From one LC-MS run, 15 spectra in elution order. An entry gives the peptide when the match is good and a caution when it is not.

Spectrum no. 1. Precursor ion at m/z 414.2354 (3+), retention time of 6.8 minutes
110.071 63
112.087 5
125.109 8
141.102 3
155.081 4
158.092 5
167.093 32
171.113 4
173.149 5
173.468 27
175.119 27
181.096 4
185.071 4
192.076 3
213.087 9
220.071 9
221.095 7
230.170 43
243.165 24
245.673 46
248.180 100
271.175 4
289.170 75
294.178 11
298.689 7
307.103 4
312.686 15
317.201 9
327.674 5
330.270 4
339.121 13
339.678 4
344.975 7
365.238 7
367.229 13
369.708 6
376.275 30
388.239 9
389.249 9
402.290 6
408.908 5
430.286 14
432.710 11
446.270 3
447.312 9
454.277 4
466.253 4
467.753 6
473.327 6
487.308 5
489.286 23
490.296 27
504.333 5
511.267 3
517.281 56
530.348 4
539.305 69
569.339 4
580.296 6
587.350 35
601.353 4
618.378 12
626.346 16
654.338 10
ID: (tmt)-TGEHPTTIR (0.65)
Matched peaks:
  110.071 H immonium
  112.087 R-NH3 immonium
  158.092 y_1-NH3
  175.119 y_1
  230.170 intact tag
  271.175 y_2-NH3
  294.178 y_5²⁺
  327.674 b_4²⁺
  388.239 b_2
  389.249 y_3
  489.286 a_3
  490.296 y_4
  517.281 b_3
  569.339 y_5-H2O
  587.350 y_5
  626.346 a_4
  654.338 b_4

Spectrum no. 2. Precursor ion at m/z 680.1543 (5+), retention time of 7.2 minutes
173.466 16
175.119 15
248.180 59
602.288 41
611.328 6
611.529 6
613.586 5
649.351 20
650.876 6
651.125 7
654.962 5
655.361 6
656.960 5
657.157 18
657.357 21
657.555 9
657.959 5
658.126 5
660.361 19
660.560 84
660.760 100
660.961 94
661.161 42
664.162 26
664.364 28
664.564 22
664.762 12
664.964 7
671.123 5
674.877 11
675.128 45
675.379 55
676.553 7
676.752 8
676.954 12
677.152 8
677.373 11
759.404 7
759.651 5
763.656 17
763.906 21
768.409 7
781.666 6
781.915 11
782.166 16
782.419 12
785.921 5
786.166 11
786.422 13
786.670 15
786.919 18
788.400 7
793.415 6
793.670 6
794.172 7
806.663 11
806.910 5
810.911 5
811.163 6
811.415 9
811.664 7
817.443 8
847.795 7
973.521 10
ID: unassigned

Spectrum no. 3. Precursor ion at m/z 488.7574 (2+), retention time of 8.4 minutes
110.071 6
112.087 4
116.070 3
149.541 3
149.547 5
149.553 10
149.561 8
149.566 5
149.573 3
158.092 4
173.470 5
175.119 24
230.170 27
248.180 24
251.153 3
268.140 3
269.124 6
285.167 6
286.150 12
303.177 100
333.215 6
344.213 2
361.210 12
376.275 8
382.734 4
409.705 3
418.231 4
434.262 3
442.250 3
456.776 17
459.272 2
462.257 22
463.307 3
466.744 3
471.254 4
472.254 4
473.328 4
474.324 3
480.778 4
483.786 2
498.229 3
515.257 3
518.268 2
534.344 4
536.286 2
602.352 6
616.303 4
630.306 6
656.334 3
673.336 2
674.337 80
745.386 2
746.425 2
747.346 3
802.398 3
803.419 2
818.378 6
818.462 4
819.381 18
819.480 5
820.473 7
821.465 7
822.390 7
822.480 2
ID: no confident match

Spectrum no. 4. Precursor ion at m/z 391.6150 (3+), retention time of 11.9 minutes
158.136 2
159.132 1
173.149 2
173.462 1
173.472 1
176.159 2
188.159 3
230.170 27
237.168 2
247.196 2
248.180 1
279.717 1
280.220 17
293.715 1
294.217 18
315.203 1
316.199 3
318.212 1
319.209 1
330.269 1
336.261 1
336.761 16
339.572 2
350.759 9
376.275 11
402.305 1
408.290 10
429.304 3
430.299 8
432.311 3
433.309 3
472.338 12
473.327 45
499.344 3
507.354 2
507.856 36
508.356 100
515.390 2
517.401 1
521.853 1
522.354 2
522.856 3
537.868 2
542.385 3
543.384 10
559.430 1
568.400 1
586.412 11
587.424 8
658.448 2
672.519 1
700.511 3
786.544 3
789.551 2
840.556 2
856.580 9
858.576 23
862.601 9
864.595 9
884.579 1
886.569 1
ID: no confident match

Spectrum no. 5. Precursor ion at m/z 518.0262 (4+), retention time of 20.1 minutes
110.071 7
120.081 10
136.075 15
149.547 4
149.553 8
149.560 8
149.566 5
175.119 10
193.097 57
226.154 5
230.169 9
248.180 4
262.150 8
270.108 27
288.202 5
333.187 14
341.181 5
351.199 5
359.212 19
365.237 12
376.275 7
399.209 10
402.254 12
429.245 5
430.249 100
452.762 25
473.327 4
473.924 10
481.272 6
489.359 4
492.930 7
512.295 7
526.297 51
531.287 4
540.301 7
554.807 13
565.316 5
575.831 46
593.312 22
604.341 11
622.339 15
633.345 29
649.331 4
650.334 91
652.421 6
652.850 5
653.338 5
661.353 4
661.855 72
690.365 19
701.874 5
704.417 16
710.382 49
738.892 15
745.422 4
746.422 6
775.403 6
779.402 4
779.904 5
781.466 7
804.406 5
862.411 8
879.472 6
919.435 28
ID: unidentified

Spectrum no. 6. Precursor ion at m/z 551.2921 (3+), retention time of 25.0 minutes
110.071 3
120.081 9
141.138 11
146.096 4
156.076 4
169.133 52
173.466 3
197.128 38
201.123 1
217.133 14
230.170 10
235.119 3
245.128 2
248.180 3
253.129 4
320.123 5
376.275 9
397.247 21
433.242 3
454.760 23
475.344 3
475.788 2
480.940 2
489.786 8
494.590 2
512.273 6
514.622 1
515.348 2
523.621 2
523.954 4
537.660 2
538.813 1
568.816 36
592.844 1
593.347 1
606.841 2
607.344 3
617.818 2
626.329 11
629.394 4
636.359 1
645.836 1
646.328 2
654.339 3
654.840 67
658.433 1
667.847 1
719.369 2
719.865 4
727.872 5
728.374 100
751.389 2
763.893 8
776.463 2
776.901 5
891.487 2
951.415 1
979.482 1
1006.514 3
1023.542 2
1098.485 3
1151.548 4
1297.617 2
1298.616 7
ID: not identified

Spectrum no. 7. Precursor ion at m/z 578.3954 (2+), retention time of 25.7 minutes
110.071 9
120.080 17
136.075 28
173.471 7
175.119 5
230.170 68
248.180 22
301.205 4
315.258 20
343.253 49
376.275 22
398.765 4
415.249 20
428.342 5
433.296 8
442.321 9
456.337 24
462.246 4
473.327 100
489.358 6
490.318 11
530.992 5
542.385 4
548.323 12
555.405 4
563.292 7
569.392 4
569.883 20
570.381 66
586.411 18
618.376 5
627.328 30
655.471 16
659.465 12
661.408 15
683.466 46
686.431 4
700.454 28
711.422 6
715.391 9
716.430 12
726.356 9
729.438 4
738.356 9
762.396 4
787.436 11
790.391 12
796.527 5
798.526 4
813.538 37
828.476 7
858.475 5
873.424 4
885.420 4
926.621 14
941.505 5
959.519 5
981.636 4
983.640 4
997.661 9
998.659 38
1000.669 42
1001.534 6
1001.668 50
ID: unidentified

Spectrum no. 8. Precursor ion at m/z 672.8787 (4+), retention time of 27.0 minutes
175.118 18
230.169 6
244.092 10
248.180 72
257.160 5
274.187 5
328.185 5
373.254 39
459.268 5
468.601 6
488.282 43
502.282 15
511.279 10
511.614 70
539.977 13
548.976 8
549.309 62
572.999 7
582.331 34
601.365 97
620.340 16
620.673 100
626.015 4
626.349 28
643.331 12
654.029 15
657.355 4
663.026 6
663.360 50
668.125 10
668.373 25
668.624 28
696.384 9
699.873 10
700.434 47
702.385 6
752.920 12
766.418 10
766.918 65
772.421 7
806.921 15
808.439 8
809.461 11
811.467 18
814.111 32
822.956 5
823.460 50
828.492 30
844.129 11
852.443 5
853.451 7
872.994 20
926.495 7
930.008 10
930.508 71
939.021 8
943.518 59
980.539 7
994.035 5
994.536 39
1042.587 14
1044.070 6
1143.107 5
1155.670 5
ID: no peptide assigned

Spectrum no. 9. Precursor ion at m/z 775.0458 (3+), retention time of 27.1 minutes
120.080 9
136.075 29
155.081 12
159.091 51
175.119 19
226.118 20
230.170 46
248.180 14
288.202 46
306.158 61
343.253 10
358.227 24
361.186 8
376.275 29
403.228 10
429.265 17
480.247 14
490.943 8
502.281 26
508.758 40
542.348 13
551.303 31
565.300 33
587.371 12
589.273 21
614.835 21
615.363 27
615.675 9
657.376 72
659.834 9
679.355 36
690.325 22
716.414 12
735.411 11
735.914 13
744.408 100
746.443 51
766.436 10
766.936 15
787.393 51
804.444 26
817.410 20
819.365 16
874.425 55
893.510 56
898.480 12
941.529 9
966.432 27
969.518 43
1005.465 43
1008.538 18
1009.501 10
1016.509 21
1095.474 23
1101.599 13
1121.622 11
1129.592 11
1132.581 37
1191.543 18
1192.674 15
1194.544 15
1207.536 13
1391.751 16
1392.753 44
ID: (tmt)-RGNSWEGIVEFETPADMR (0.98)
Molecular formula: C98[13C]4H156N27[15N]O32S
Protein match: Splicing factor srp2-like protein (CTHT_0043780, G0S8X5)
Position in protein: 131-148
Protein's organism: Chaetomium thermophilum
Matched peaks:
  120.080 F immonium
  159.091 W immonium
  175.119 y_1
  230.170 intact tag
  306.158 y_2
  480.247 b_6²⁺
  508.758 b_7²⁺
  565.300 b_8²⁺
  589.273 y_5
  614.835 b_9²⁺
  679.355 b_10²⁺
  690.325 y_6
  817.410 b_12²⁺
  819.365 y_7
  966.432 y_8
  1009.501 b_16²⁺
  1016.509 b_7
  1095.474 y_9
  1101.599 a_8
  1129.592 b_8
  1194.544 y_10
Likely also present: (tmt)-GSQIEPGAYWMSPTADDIR/3 at m/z 775.05, with y_2 288.202, y_3 403.228, b_3 502.281, b_4 615.363, b_5 744.408, y_7 787.393, y_8 874.425, b_7 898.480, b_8 969.518, y_9 1005.465, b_9 1132.581, y_10 1191.543

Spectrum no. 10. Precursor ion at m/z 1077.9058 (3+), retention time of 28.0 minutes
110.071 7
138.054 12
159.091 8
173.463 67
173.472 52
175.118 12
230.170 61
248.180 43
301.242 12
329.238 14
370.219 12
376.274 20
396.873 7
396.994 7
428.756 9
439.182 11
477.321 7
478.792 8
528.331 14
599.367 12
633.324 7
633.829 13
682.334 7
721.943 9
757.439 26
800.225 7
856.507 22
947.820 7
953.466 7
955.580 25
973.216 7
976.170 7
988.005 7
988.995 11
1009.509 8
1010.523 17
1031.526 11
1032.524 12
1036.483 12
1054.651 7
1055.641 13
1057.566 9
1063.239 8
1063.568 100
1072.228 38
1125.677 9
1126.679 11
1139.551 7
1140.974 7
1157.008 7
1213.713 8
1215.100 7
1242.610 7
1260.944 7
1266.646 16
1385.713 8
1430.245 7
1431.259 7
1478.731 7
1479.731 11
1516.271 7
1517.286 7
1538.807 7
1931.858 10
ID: no peptide assigned

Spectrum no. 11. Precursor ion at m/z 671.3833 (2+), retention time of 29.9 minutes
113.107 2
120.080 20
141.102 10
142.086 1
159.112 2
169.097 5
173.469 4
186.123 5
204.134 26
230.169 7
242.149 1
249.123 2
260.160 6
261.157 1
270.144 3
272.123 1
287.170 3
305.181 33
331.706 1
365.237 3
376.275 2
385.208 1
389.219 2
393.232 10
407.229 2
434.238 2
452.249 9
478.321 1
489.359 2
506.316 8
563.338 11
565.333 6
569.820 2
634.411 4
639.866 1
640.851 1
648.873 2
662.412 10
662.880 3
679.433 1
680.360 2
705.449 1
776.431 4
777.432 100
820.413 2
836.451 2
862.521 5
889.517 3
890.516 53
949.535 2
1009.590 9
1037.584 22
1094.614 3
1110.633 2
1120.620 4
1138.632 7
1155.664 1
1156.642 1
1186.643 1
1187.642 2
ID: no peptide assigned

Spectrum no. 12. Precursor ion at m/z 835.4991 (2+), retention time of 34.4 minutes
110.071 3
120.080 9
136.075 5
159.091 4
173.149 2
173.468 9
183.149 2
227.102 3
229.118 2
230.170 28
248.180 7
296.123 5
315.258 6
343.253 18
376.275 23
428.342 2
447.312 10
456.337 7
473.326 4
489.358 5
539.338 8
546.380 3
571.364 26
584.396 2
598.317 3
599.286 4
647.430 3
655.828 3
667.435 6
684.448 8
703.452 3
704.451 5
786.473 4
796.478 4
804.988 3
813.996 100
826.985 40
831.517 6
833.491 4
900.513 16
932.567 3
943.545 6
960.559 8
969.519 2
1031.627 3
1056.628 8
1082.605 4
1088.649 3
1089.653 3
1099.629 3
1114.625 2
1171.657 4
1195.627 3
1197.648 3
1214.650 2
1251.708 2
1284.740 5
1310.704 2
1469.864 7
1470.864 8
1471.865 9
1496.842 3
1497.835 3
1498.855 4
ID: no confident match

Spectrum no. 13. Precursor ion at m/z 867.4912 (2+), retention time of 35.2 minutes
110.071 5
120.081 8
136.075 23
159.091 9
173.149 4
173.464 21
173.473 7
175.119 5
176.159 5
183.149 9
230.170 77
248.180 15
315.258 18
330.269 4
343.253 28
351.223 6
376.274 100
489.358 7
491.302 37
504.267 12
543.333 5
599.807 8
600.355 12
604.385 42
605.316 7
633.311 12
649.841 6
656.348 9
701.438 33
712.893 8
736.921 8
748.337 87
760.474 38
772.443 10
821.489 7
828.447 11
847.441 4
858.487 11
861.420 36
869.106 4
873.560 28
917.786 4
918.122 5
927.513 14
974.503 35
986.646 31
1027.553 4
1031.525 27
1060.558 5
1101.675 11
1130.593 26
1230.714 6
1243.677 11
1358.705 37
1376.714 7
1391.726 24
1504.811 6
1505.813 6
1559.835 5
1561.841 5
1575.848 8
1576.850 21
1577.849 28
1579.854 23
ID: none found

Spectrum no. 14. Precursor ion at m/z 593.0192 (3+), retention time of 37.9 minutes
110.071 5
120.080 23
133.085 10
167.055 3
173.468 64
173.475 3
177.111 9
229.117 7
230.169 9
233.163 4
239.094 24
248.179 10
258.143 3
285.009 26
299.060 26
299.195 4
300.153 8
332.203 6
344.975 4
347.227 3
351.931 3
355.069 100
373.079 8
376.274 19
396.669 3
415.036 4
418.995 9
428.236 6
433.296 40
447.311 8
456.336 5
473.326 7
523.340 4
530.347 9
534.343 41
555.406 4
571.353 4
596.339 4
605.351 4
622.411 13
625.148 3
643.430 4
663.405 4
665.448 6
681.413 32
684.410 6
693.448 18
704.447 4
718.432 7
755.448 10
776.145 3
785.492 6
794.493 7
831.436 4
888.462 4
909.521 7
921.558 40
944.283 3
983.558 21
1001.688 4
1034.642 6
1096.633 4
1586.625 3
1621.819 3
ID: unidentified

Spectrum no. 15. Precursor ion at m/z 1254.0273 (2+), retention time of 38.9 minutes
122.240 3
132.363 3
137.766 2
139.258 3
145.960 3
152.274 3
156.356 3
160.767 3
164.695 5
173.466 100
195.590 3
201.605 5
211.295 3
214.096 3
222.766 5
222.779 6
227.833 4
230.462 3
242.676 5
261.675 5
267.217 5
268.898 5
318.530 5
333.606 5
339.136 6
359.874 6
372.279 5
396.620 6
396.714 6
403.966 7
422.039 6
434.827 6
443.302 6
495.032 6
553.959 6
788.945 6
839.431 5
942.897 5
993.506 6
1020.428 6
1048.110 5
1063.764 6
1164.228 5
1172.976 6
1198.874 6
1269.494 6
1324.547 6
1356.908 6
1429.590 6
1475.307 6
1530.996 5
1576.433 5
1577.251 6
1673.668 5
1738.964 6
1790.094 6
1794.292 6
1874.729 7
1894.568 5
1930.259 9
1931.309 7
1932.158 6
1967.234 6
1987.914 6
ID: not identified

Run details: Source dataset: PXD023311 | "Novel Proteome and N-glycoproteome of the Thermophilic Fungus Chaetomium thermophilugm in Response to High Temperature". The biological material was derived from Thermochaetoides thermophila. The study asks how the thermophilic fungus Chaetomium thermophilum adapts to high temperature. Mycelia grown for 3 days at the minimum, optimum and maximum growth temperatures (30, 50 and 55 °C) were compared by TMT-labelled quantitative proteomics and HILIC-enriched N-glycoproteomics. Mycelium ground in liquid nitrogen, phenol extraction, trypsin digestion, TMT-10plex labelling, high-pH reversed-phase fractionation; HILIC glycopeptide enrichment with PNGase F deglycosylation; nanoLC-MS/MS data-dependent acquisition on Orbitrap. Recorded for this sample: strain: CGMCC 3.17990; material: mycelium; medium: CCM medium; time: 3 days growth; temperature: 30, 50 and 55 °C mixed in one TMT set; fraction: 13. Proteolysis: trypsin. Instrument: Q Exactive Plus; fragmentation: HCD.